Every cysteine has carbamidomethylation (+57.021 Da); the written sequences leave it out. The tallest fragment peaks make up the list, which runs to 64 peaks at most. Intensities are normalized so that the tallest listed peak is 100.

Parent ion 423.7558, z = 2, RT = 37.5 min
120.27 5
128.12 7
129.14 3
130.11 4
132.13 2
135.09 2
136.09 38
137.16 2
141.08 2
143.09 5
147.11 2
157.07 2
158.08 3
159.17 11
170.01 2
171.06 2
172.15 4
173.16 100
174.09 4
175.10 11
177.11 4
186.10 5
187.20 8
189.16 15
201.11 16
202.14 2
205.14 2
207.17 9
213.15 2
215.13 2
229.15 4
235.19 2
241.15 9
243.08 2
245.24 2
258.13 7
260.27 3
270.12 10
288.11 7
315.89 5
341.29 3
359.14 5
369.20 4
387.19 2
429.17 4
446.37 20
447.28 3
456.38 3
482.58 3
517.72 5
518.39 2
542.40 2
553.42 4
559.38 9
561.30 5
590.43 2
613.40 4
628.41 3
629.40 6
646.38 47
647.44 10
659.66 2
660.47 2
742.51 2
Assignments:
175.10,y1 +R
559.38,y5
646.38,y6 +S
201.11,b2 +TV
446.37,b5 +SGT
157.07,y1-18
158.08,y1-17
628.41,y6-18
629.40,y6-17
270.12,b3-18
173.16,a2
447.28,b5 M+1
647.44,y6 M+1
Best hit: TVSGTLIR
Assignment confidence: 95%
Modifications: none; Molecular formula: C36H67N11O12; Backbone bonds with an ion: 4 of 7; Cleavage: one end was not made by the enzyme; Order taken from the database: T1-V2, G4-T5

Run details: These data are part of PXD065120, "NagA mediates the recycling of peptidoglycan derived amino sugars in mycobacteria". Biological source: Mycolicibacterium smegmatis. Recorded for this sample: material: whole cells; medium: Middlebrook 7H9; time: mid-exponential phase (OD600 0.8); genotype: wild type. Protease: trypsin. Mass spectrometer used: Orbitrap Fusion. Fragment tolerance: 0.5 m/z.